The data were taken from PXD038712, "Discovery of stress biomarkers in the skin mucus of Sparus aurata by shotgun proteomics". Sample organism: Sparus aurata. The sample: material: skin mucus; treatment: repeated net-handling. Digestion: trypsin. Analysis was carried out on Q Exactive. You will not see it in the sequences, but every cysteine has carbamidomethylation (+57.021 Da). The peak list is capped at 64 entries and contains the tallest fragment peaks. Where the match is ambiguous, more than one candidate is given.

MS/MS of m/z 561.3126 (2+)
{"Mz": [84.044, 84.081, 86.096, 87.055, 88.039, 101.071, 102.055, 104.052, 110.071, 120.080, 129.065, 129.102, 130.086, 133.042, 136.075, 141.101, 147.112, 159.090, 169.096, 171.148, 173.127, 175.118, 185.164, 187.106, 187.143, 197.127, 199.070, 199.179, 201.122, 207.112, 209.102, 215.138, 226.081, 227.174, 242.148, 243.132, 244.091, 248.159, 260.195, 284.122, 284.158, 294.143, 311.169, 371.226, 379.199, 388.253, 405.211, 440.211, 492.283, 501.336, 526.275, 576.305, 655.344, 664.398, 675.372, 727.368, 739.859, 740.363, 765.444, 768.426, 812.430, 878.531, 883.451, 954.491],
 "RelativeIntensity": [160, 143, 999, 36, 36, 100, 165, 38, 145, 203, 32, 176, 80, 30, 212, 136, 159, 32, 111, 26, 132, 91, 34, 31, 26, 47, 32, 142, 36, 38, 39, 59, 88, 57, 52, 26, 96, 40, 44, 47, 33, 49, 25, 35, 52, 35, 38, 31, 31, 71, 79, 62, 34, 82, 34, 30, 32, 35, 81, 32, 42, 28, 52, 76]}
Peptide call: ENLTYLQLK (99%)
Mods: none; Precursor mass error: -1.9 ppm; Bond coverage: 7 of 8; Protein's organism: Sparus aurata; Measured neutral mass: 1120.611 Da; Order not fixed by the main ion series: E1-N2
Marked peaks: 86.096 imm L/I; 136.075 imm Y; 129.102 y1-H2O; 102.055 a1; 84.044 imm E-H2O; 147.112 y1; 84.081 imm K-NH3; 101.071 imm Q; 244.091 b2; 226.081 b2-H2O; 664.398 y5; 765.444 y6; 130.086 y1-NH3; 501.336 y4; 215.138 internal LT; 242.148 internal LQ; 197.127 internal LT-H2O; 260.195 y2; 405.211 internal YLQ; 87.055 imm N; 371.226 y3-NH3; 388.253 y3; 440.211 b4-H2O; 878.531 y7; 187.143 internal LT-CO
Probably co-isolated: APADLYLMTK, charge 2, m/z 561.80; its peaks: 169.096 b2; 248.159 y2; 379.199 y3; 492.283 y4; 655.344 y5; 768.426 y6; 883.451 y7; 954.491 y8